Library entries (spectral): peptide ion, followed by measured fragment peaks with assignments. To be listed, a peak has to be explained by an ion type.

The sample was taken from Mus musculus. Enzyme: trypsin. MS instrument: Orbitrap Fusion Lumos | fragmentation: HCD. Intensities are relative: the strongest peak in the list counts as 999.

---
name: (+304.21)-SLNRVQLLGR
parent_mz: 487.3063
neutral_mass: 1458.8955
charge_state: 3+
mz: [101.0708,112.0868,158.0922,175.1189,215.1139,232.1405,305.2145,328.1992,345.2241,364.2509,388.2411,392.2464,412.7599,458.3083,469.7810,477.3353,481.6303,481.9630,501.8056,505.3304,534.8348,558.3469,569.3405,586.3673,614.8878,619.3750,685.4359,758.4484,824.5128,857.5129,938.5549,1051.6371]
rel_int: [77,218,384,999,286,320,422,163,297,74,274,610,100,395,100,81,81,123,421,295,109,442,221,734,232,172,714,335,212,144,359,245]
assignment: ["imm Q","imm R-NH3","y1-NH3","y1","y2-NH3","y2","intact tag","y3-NH3","y3","a1","b4^2+","b1","y7-NH3^2+","y4","y8-NH3^2+","a2","prec-NH3^3+","prec-NH3^3+ isotope","b6^2+","b2","y9^2+","b7^2+","y5-NH3","y5","b8^2+","b3","y6","b4-NH3","y7-NH3","b5-NH3","y8-NH3","y9-NH3"]
Posterior probability: 99%

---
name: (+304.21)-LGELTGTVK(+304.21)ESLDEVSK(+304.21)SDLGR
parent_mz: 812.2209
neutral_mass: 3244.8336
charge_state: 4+
mz: [175.1192,305.2146,345.2245,418.2990,490.2974,547.2848,583.3468,604.3642,647.8701,717.4483,807.9667,818.4954,976.5667,1041.0896,1066.6173,1075.6366,1086.1232]
rel_int: [221,363,999,349,130,143,229,205,400,241,267,123,428,231,175,144,123]
assignment: ["y1","intact tag","y3","b1","y6^2+","y5","y8^2+","b3","y9^2+","b4","prec-NH3^4+","b5","b7","b14^2+","y7","b8","y14^2+"]
Posterior probability: 99%

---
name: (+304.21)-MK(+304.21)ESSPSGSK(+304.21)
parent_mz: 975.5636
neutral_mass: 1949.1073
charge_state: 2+
mz: [305.2146,408.2612,436.2555,451.3196,538.3521,595.3734,682.4114,757.9332,761.4477,779.4591,840.5589,866.4896,868.5567,953.5223,966.5532,969.6069,997.6018,1056.6334,1064.5535,1066.6161,1082.5665,1084.6306,1143.6683,1153.6600,1171.6660,1355.7476,1499.8008]
rel_int: [473,146,341,411,227,268,90,98,66,999,127,333,516,397,217,178,517,127,114,75,214,404,244,283,632,133,127]
assignment: ["intact tag","a1","b1","y1","y2","y3","y4","y9^2+","y5-H2O","y5","a2","y6","b2","y7","prec-H2O^2+","a3","b3","a4","y8-H2O","b4-H2O","y8","b4","a5","b5-H2O","b5","b7","b9"]
Posterior probability: 99%

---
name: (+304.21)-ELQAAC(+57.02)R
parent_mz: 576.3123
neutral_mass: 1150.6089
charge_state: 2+
mz: [101.0710,112.0870,157.1085,158.0925,175.1190,271.1402,303.1150,305.2146,313.1876,318.1233,335.1497,389.1606,406.1867,406.2625,434.2570,460.1982,477.2242,519.3468,547.3416,567.3060,567.8003,588.2592,605.2822,647.4048,675.4008,701.3403,718.3682,718.4385,729.4114,746.4380,789.4789,817.4743]
rel_int: [48,142,35,193,908,48,42,140,71,528,165,199,126,81,584,103,198,40,426,97,72,115,180,81,634,71,999,63,58,572,64,485]
assignment: ["imm Q","imm R-NH3","y1-H2O","y1-NH3","y1","internal QAA","internal AAC(+57.02)","intact tag","internal LQA","y2-NH3","y2","y3-NH3","y3","a1","b1","y4-NH3","y4","a2","b2","prec-H2O^2+","prec-NH3^2+","y5-NH3","y5","a3","b3","y6-NH3","y6","a4","b4-NH3","b4","a5","b5"]
Posterior probability: 99%

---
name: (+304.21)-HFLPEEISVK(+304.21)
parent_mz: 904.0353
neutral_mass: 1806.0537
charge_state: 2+
mz: [102.0552,305.2149,356.1458,414.2791,442.2741,451.3207,469.2300,550.3896,561.3480,589.3431,637.4218,674.4323,702.4275,750.5063,879.5493,895.0308,928.5243,1008.5934,1029.5724,1057.5658,1087.6360,1105.6448,1170.6508,1218.7318,1239.6713,1257.6829,1338.7413,1356.7506,1365.7996]
rel_int: [50,207,139,345,820,533,82,179,294,999,401,230,896,166,102,37,84,40,45,186,44,791,112,158,59,55,51,36,112]
assignment: ["imm E","intact tag","internal PEE","a1","b1","y1","internal LPEE","y2","a2","b2","y3","a3","b3","y4","y5","prec-H2O^2+","b5","y6","a6","b6","y7-H2O","y7","b7","y8","b8-H2O","b8","b9-H2O","b9","y9"]
Posterior probability: 99%

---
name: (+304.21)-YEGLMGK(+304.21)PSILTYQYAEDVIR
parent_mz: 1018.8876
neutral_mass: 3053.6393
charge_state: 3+
mz: [136.0757,175.1186,298.1766,305.2149,387.2713,440.2821,468.2776,502.2998,597.3209,654.3425,694.3994,694.8979,702.3773,739.4297,767.4272,786.4417,898.4649,950.0463,993.5053,1257.6124,1667.8737,1668.8682]
rel_int: [121,706,207,774,746,330,324,392,199,210,530,548,139,200,479,153,208,148,159,182,569,999]
assignment: ["imm Y","y1","internal PSI","intact tag","y3","a1","b1","y4","b2","b3","b7^2+","b7^2+ isotope","y6","a4","b4","b9^2+","b5","b12^2+","y8","y10","y14","y14 isotope"]
Posterior probability: 99%